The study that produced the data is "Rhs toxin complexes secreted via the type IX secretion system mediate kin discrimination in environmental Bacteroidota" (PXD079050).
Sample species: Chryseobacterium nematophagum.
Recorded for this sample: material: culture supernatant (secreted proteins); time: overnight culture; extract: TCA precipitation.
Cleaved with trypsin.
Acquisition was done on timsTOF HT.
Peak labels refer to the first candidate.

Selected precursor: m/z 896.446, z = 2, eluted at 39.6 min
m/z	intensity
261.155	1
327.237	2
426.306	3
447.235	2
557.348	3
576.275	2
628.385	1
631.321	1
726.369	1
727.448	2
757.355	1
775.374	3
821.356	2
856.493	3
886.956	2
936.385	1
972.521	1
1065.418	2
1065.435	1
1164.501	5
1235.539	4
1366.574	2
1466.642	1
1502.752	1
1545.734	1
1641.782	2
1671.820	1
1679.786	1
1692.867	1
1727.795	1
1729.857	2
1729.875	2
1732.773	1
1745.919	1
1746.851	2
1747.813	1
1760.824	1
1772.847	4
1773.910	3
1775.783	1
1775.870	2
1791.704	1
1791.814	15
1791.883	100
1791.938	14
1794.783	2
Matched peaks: 261.155 -> y2 +NK, 447.235 -> y3 +W, 576.275 -> y4 +E, 821.356 -> y6 +MN, 936.385 -> y7 +D, 1065.435 -> y8 +E, 1164.501 -> y9 +V, 1235.539 -> y10 +A, 1366.574 -> y11 +M, 327.237 -> b3 +KVV, 426.306 -> b4 +V, 557.348 -> b5 +M, 628.385 -> b6 +A, 727.448 -> b7 +V, 856.493 -> b8 +E, 757.355 -> b13-H2O 2+
Best candidate: KVVVMAVEDMNEWNK 99%
Modified residues: none | Formula: C78H126N20O24S2 | Calculated mass: 1790.8695 Da | Matched intensity: 17% | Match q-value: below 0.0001 | Protein: OmpA family protein (D1632_04170, A0A3M7LHT4) | Protein positions: 451-465 | Measured neutral mass: 1790.877 Da | Residues whose order the peaks leave open: K1-V3, M10-N11, N14-K15